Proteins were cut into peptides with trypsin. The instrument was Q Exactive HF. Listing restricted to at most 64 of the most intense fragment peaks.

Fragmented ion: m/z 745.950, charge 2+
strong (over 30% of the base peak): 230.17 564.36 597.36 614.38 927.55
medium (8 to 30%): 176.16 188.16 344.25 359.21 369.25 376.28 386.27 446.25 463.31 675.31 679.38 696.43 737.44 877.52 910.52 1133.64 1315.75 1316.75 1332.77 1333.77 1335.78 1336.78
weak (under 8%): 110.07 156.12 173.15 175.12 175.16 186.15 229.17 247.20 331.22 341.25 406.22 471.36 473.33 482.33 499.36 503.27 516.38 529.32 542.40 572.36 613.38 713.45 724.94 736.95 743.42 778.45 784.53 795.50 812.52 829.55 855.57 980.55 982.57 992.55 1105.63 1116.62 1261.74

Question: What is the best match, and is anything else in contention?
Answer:
  [TMT6plex]-RLDVVDTSK[TMT6plex], probability 99%

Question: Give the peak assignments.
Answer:
| m/z | ion |
|---|---|
| 230.17 | cleaved tag |
| 376.28 | y1 |
| 386.27 | b1 |
| 463.31 | y2 |
| 471.36 | a2 |
| 482.33 | b2-NH3 |
| 499.36 | b2 |
| 564.36 | y3 |
| 597.36 | b3-NH3 |
| 614.38 | b3 |
| 679.38 | y4 |
| 696.43 | b4-NH3 |
| 713.45 | b4 |
| 736.95 | prec-H2O++ |
| 737.44 | prec-NH3++ |
| 778.45 | y5 |
| 784.53 | a5 |
| 795.50 | b5-NH3 |
| 812.52 | b5 |
| 877.52 | y6 |
| 910.52 | b6-NH3 |
| 927.55 | b6 |
| 992.55 | y7 |
| 1105.63 | y8 |